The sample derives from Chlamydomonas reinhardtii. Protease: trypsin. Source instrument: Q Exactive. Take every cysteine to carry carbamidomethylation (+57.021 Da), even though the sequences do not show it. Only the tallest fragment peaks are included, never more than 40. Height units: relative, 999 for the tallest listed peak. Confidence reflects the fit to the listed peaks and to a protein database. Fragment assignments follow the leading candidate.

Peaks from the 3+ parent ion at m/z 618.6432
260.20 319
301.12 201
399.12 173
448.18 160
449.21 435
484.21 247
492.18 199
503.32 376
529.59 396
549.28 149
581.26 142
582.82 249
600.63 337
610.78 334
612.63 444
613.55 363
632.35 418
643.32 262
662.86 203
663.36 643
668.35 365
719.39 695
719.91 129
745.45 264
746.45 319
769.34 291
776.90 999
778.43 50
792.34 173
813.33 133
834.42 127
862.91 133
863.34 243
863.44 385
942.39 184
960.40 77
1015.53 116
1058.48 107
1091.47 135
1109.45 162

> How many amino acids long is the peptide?
Its length is 16 residues.

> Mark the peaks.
[(260.20, "y(2)"), (399.12, "b(4)-18"), (449.21, "internal YRE"), (503.32, "y(5)"), (612.63, "precursor-18^3"), (632.35, "y(6)"), (662.86, "y(11)^2"), (719.39, "y(12)^2"), (745.45, "y(7)"), (776.90, "y(13)^2"), (834.42, "y(14)^2"), (862.91, "y(15)^2"), (960.40, "b(8)-18"), (1109.45, "b(9)")]

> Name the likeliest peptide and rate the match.
EGN[Deamidated]DLYREMIESGVIK (confidence 90%) or EGNDLYREMIESGVIK selected as M+1 (confidence 5%)
The extra dalton could be deamidation or an isotope peak.

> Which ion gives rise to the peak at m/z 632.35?
That's y(6) at m/z 632.35, in other words the last 6 residues (ESGVIK), charge 1+.

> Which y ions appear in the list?
y2, y5, y6, y7, y11, y12, y13, y14 and y15.

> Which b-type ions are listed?
b9.